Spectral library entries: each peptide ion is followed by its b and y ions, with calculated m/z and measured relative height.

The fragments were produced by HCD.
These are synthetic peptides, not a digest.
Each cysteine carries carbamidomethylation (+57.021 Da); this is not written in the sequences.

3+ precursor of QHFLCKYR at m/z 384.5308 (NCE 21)
[175.119 10] = y(1)
[233.642 7] = y(3)^2
[266.125 4] = b(2)
[313.658 35] = y(4)^2
[338.182 63] = y(2)
[370.200 48] = y(5)^2
[413.193 4] = b(3)
[443.734 100] = y(6)^2
[466.277 44] = y(3)
[512.263 32] = y(7)^2
[526.277 9] = b(4)
[626.308 42] = y(4)
[739.392 6] = y(5)
[886.460 2] = y(6)

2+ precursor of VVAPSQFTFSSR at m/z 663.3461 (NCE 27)
[199.144 33] = b(2)
[270.181 13] = b(3)
[349.183 2] = y(3)
[480.233 2] = y(8)^2
[528.759 100] = y(9)^2
[564.278 42] = y(10)^2
[959.458 7] = y(8)
[1056.511 35] = y(9)
[1127.548 17] = y(10)

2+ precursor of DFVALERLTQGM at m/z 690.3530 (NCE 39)
[150.058 20] = y(1)
[207.080 14] = y(2)
[263.103 100] = b(2)
[335.138 4] = y(3)
[362.171 38] = b(3)
[433.208 12] = b(4)
[436.186 2] = y(4)
[546.292 2] = b(5)
[705.371 18] = y(6)
[831.436 14] = b(7)
[834.414 34] = y(7)
[944.520 3] = b(8)
[947.498 46] = y(8)
[1018.535 88] = y(9)
[1045.568 6] = b(9)
[1117.603 21] = y(10)
[1173.626 3] = b(10)
[1230.648 2] = b(11)

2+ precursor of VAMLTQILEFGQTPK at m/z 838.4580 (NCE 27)
[147.113 4] = y(1)
[171.113 16] = b(2)
[244.166 31] = y(2)
[302.153 53] = b(3)
[345.213 22] = y(3)
[415.237 18] = b(4)
[473.272 7] = y(4)
[516.285 11] = b(5)
[530.293 31] = y(5)
[631.343 4] = y(11)^2
[644.344 22] = b(6)
[677.362 40] = y(6)
[687.885 2] = y(12)^2
[753.405 4] = y(13)^2
[757.428 29] = b(7)
[806.404 54] = y(7)
[870.512 8] = b(8)
[919.488 100] = y(8)
[999.554 7] = b(9)
[1032.572 65] = y(9)
[1146.623 4] = b(10)
[1160.631 51] = y(10)
[1203.644 1] = b(11)
[1261.679 86] = y(11)
[1374.763 17] = y(12)
[1432.750 4] = b(13)
[1505.803 5] = y(13)

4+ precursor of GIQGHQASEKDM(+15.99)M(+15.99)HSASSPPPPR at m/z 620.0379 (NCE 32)
[171.113 27] = b(2)
[175.119 5] = y(1)
[233.642 13] = y(4)^2
[272.172 4] = y(2)
[282.169 78] = y(5)^2
[299.171 11] = b(3)
[369.224 35] = y(3)
[466.277 99] = y(4)
[528.229 13] = b(14)^3
[557.240 13] = b(15)^3
[563.330 100] = y(5)
[580.919 6] = b(16)^3
[590.282 6] = y(11)^2
[609.930 5] = b(17)^3
[621.310 13] = b(6)
[650.362 21] = y(6)
[707.986 5] = y(19)^3
[721.314 13] = y(13)^2
[726.993 24] = y(20)^3
[737.394 43] = y(7)
[769.680 15] = y(21)^3
[808.431 31] = y(8)
[895.463 14] = y(9)
[914.391 5] = b(17)^2
[928.917 5] = y(17)^2
[957.907 13] = b(18)^2

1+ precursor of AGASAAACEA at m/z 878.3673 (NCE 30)
[287.135 18] = b(4)
[358.172 64] = b(5)
[379.128 66] = y(3)
[429.209 100] = b(6)
[500.246 43] = b(7)
[521.202 13] = y(5)
[592.240 12] = y(6)
[660.277 18] = b(8)
[789.320 12] = b(9)

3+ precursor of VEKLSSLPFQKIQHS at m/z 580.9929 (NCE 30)
[106.050 10] = y(1)
[229.118 32] = b(2)
[243.109 39] = y(2)
[306.677 3] = y(5)^2
[357.213 10] = b(3)
[370.706 3] = y(6)^2
[371.167 6] = y(3)
[379.226 3] = b(7)^2
[427.753 7] = b(8)^2
[444.240 2] = y(7)^2
[470.297 25] = b(4)
[484.251 34] = y(4)
[492.767 100] = y(8)^2
[501.287 8] = b(9)^2
[549.309 10] = y(9)^2
[557.329 7] = b(5)
[592.825 14] = y(10)^2
[612.346 30] = y(5)
[636.341 60] = y(11)^2
[644.361 12] = b(6)
[692.883 55] = y(12)^2
[740.405 27] = y(6)
[749.935 8] = b(13)^2
[756.930 65] = y(13)^2
[757.445 80] = b(7)
[821.452 15] = y(14)^2
[887.473 17] = y(7)
[984.526 48] = y(8)
[1001.567 5] = b(9)

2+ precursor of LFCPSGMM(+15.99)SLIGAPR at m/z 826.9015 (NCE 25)
[175.119 2] = y(1)
[261.160 13] = b(2)
[272.172 11] = y(2)
[343.209 5] = y(3)
[400.230 17] = y(4)
[421.190 32] = b(3)
[513.314 7] = y(5)
[616.810 44] = y(12)^2
[696.825 100] = y(13)^2
[713.430 5] = y(7)
[770.359 5] = y(14)^2
[991.506 2] = y(9)
[1048.528 8] = y(10)
[1135.560 5] = y(11)
[1140.489 2] = b(10)
[1232.613 75] = y(12)
[1253.573 2] = b(11)
[1392.643 8] = y(13)